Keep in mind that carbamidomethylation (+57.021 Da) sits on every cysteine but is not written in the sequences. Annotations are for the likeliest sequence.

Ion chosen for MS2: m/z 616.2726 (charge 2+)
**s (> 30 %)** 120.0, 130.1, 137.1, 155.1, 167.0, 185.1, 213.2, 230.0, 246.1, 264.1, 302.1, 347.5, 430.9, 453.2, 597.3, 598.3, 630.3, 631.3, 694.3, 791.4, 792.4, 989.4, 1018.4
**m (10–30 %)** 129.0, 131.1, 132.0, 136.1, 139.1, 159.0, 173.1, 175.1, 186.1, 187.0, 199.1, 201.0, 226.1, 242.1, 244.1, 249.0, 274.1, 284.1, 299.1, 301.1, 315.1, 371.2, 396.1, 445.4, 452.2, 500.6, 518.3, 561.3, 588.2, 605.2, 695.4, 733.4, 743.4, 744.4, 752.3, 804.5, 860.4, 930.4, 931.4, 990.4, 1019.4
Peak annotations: y1 = 185.1, y3 = 371.2, y5 = 597.3, y5 2+ = 299.1, y6 = 694.3, y6 2+ = 347.5, y7 = 791.4, y7 2+ = 396.1, b2 = 274.1, y1-H2O = 167.0, y8-H3PO4 = 860.4, y8-H3PO4 2+ = 430.9, a2 = 246.1, imm W = 159.0, y5 isotope = 598.3, y6 isotope = 695.4, y7 isotope = 792.4
Assignment: SWS[Phospho]PPPEVSR[Label:13C(6)15N(4)] (strong)
Molecular formula: C45[13C]6H77N10[15N]4O19P
Calculated monoisotopic mass: 1230.5310 Da
Precursor error: -0.3 ppm
Explained intensity: 40%
Organism: Homo sapiens
Stretches of unproven order: S1-W2, P6-E7, V8-S9

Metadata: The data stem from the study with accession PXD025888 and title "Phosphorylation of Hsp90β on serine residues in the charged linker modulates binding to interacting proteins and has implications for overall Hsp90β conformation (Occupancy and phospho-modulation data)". Origin (species): Homo sapiens. Acquisition instrument: Orbitrap Fusion. Fragments were measured at unit resolution, so match them within 0.5 m/z.